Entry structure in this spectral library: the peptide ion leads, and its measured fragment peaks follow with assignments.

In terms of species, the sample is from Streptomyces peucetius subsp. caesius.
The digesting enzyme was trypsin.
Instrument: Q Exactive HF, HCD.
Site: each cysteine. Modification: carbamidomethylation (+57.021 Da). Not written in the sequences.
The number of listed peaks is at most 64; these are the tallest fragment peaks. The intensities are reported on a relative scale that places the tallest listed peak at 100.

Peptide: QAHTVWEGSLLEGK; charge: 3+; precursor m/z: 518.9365
-----
110.072 : 17 (imm H)
120.081 : 19
129.103 : 24 (y(1)-H2O)
130.065 : 56
130.086 : 9 (y(1)-NH3)
132.081 : 14
136.076 : 12
147.113 : 10 (y(1))
159.077 : 6 (internal EG-CO)
159.092 : 100 (imm W)
169.076 : 5
170.060 : 23
173.128 : 12 (internal TV-CO)
175.119 : 13
186.124 : 14 (y(2)-H2O)
187.070 : 6 (internal EG)
187.086 : 16
199.180 : 5 (internal LL-CO)
200.139 : 8
201.123 : 7 (internal TV)
204.135 : 55 (y(2))
209.104 : 6 (internal AH)
221.103 : 10 (internal HT-H2O)
224.427 : 14
227.175 : 6 (internal LL)
239.114 : 6 (internal HT)
240.134 : 14 (internal GSL-H2O)
243.135 : 8 (internal LE)
246.140 : 8
258.145 : 10 (internal GSL)
292.138 : 6
299.100 : 7
301.503 : 7
315.166 : 34 (y(3)-H2O)
319.152 : 7 (b(3)-H2O)
320.135 : 8 (b(3)-NH3)
323.173 : 7
333.177 : 32 (y(3))
337.162 : 10 (b(3))
339.670 : 11
341.182 : 5
353.672 : 6 (b(6)-NH3++)
369.178 : 10
377.156 : 5
402.187 : 9
403.172 : 19
420.199 : 12 (b(4)-H2O)
421.182 : 13 (b(4)-NH3)
438.207 : 11 (b(4))
446.262 : 42 (y(4))
501.257 : 14 (y(9)-NH3++)
502.243 : 16
537.277 : 19 (b(5))
559.342 : 14 (y(5))
646.376 : 10 (y(6))
685.387 : 8 (y(7)-H2O)
703.399 : 53 (y(7))
705.344 : 6 (b(6)-H2O)
706.326 : 8 (b(6)-NH3)
723.350 : 12 (b(6))
809.413 : 10
814.430 : 10 (y(8)-H2O)
832.439 : 13 (y(8))
1018.504 : 5 (y(9))
-----
Probability: 0.99

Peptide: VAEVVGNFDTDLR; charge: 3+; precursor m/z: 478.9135
-----
103.055 : 6
104.053 : 4
110.072 : 4
115.087 : 3
116.071 : 4
120.081 : 100 (imm F)
120.091 : 4
129.103 : 8 (internal VG-CO)
130.067 : 3
136.076 : 6
143.118 : 22 (a(2))
157.096 : 3 (internal VG)
158.092 : 5 (y(1)-NH3)
159.077 : 4
169.097 : 3
171.113 : 25 (b(2))
171.149 : 7 (internal VV-CO)
172.072 : 8 (internal GN)
173.092 : 5 (internal AE-CO)
173.129 : 4
175.119 : 25 (y(1))
175.134 : 4
183.113 : 7
183.150 : 6
187.071 : 3
199.144 : 6 (internal VV)
200.139 : 4
201.088 : 14 (internal AE)
201.123 : 12 (internal EV-CO)
211.143 : 3
217.099 : 4
224.260 : 8
228.135 : 5
229.118 : 7 (internal EV)
234.123 : 3
235.107 : 4 (internal FD-CO)
245.094 : 3
263.104 : 3 (internal FD)
271.177 : 6 (y(2)-NH3)
274.119 : 10
288.203 : 100 (y(2))
288.240 : 4
300.156 : 31 (b(3))
301.523 : 3
313.703 : 9
371.229 : 7 (a(4))
399.224 : 14 (b(4))
403.230 : 8 (y(3))
416.263 : 7
504.276 : 25 (y(4))
505.790 : 3
529.345 : 8
566.281 : 4
601.288 : 5 (y(5)-H2O)
619.304 : 25 (y(5))
626.400 : 27
729.449 : 3
748.438 : 4
766.371 : 6 (y(6))
773.460 : 4
902.397 : 5
920.421 : 4
937.436 : 5 (y(8))
1036.495 : 3
-----
Probability: 0.99